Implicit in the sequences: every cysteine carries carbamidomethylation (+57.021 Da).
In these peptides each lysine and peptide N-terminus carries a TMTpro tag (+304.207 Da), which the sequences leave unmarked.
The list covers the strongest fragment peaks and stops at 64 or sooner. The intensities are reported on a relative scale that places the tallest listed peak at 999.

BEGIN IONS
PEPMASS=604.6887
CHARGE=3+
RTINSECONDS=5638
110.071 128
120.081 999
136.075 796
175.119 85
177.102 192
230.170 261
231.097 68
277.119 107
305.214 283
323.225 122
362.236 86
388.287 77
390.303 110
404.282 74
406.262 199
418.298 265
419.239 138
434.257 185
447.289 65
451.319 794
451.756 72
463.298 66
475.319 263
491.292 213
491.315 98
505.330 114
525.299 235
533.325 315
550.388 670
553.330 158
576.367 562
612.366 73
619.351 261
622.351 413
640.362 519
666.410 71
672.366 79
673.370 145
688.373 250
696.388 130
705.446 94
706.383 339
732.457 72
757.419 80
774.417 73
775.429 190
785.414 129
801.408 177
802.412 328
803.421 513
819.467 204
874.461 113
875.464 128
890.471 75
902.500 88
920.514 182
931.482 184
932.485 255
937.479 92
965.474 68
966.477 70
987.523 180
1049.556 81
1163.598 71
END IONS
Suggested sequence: WQSLTENVVK
ID confidence: 99%
Molecular formula: C70[13C]14H136N16[15N]4O23 | Theoretical neutral mass: 1811.0438 Da | Backbone bonds with an ion: 9 of 9 | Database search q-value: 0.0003 | Protein: Serine/threonine-protein kinase SMG1 (Smg1, Q8BKX6) | Protein's organism: Mus musculus | Measured neutral mass: 1811.044 Da
Identified fragments: 451.319: y1 | 550.388: y2 | 706.383: b3 | 305.214: whole tag | 619.351: b2 | 688.373: b3-H2O | 491.292: b1 | 819.467: b4 | 920.514: b5 | 902.500: b5-H2O | 1049.556: b6 | 1163.598: b7 | 463.298: a1

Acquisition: Sample: Mus musculus. The sample: material: chondrocytes; extract: total protein (unenriched); fraction: 01. Enzyme: trypsin. What were the spectra measured on? Orbitrap Fusion Lumos.